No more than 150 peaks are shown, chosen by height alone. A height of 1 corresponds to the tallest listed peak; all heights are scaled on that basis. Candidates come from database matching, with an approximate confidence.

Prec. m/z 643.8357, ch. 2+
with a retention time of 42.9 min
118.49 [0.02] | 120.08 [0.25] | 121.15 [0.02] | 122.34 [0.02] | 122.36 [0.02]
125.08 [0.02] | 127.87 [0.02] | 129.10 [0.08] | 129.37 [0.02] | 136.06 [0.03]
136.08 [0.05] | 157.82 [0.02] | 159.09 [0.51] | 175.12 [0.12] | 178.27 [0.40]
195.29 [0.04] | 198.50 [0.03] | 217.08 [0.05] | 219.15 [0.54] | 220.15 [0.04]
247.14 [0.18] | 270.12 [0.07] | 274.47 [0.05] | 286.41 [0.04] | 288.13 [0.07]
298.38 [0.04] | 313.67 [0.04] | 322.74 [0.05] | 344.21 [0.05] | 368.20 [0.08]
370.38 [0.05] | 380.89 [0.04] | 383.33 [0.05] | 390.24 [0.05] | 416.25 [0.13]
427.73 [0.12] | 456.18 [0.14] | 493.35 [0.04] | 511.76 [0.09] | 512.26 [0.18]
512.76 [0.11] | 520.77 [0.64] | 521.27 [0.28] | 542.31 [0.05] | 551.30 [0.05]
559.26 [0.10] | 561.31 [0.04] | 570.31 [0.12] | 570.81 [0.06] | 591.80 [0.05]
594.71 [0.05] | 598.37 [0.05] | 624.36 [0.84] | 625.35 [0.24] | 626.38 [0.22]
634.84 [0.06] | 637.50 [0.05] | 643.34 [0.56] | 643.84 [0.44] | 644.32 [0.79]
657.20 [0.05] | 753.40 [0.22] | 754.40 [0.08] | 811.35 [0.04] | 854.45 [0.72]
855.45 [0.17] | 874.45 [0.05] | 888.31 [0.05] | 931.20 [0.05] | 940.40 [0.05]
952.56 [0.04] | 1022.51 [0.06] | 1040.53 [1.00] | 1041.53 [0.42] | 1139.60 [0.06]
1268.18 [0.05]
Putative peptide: FVWTEPHSKR
Posterior probability: 99%
Could also be: n/a
Mods: none | Formula: C60H87N17O15 | Precursor error: +0.1 ppm | Intensity explained: 64% | Bonds covered: 7 of 9 | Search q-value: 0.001 | Source protein: 60S ribosomal export protein NMD3 (NMD3, Q96D46) | Location: 100-109 | Organism: Homo sapiens
Peak labels:
120.08: immonium F
159.09: immonium W
175.12: y1
219.15: a2
220.15: a2 isotope
247.14: b2
270.12: internal WT-H2O
288.13: internal WT
368.20: y6-H2O 2+
390.24: y3
427.73: y7 2+
511.76: y8-H2O 2+
512.26: y8-NH3 2+
512.76: y8-NH3 2+ isotope
520.77: y8 2+
521.27: y8 2+ isotope
570.31: y9 2+
570.81: y9 2+ isotope
624.36: y5
643.84: precursor 2+
753.40: y6
754.40: y6 isotope
854.45: y7
855.45: y7 isotope
1022.51: y8-H2O
1040.53: y8
1041.53: y8 isotope
1139.60: y9

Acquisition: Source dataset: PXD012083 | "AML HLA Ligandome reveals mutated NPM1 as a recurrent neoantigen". Sample origin: Homo sapiens. Experimental condition: clinical group: acute myeloid leukemia; extract: HLA-bound peptides (immunoprecipitation). Peptides analyzed as is, no protease digest. Precursors were fragmented using HCD.